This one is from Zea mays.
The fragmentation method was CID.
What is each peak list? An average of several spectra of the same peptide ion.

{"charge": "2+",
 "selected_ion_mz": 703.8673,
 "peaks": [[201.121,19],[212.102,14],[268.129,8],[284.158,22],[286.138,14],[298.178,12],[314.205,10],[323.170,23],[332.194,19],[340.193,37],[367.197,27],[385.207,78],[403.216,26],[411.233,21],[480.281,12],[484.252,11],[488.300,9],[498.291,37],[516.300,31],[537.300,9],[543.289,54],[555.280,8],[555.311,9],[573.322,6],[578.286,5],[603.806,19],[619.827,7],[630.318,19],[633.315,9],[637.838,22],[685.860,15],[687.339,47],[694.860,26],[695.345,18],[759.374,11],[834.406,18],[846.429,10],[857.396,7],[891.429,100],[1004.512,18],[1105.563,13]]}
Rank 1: VTTTIGFGSPNKAN 0.99
Mods: none; Formula: C61H99N17O21; Explained intensity: 78%; Backbone bonds with an ion: 10 of 13; Organism: Zea mays; Residues whose order the peaks leave open: V1-T2, P10-N11, K12-A13
Peak annotations:
- 201.121: b2
- 212.102: int PN
- 284.158: b3-H2O
- 332.194: y3
- 340.193: int PNK
- 385.207: b4-H2O
- 403.216: b4
- 411.233: int PNKA
- 488.300: a5
- 498.291: b5-H2O
- 516.300: b5
- 543.289: y5
- 555.311: b6-H2O
- 573.322: b6
- 603.806: y12++
- 630.318: y6
- 637.838: b13++
- 687.339: y7
- 694.860: precursor-H2O++
- 695.345: precursor-NH3++
- 834.406: y8
- 846.429: b9-H2O
- 891.429: y9
- 1004.512: y10
- 1105.563: y11